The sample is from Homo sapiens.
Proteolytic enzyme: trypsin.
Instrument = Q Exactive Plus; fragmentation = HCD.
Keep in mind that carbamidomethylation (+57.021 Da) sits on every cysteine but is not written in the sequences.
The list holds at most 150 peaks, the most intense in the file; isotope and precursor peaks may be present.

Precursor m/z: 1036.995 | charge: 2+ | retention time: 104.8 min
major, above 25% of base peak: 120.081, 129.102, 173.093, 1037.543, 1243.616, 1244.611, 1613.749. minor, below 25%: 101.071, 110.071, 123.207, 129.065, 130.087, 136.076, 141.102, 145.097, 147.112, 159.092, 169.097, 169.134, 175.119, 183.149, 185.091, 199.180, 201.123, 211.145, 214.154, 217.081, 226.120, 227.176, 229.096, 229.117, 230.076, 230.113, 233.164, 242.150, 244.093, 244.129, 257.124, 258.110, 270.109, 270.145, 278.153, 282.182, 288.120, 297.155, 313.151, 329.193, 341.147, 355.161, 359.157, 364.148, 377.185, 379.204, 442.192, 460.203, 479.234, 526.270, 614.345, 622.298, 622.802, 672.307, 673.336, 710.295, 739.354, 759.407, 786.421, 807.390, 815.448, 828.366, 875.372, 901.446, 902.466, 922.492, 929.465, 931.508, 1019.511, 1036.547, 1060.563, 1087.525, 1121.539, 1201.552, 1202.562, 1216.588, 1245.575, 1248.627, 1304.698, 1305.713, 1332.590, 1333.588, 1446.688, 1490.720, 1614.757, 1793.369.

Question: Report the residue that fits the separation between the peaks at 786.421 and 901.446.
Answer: The spacing comes out at 115.025. That corresponds to aspartate (D), residue mass 115.027.

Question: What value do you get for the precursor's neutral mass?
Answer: M = (m/z − 1.00728) × 2 = 2071.975 Da.

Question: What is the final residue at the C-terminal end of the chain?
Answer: K = lysine.

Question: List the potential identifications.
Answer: TAADTPAIMNWDLFFTMK
How sure: high

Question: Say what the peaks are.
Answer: [(147.11, "y1"), (278.15, "y2"), (379.20, "y3"), (526.27, "y4"), (673.34, "y5"), (786.42, "y6"), (901.45, "y7"), (1087.53, "y8"), (807.39, "y13 2+"), (173.09, "b2"), (244.13, "b3"), (359.16, "b4"), (460.20, "b5"), (129.10, "y1-H2O"), (130.09, "y1-NH3"), (226.12, "b3-H2O"), (341.15, "b4-H2O"), (442.19, "b5-H2O"), (145.10, "a2"), (258.11, "AAD internal"), (270.11, "ADT-H2O internal"), (270.15, "TPA internal"), (282.18, "PAI internal"), (288.12, "ADT internal"), (120.08, "imm. F"), (159.09, "imm. W")]

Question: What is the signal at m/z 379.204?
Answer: Identity of m/z 379.204: y3 - the last 3 residues (TMK), charge 1+.

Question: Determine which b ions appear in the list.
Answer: b2, b3, b4 and b5.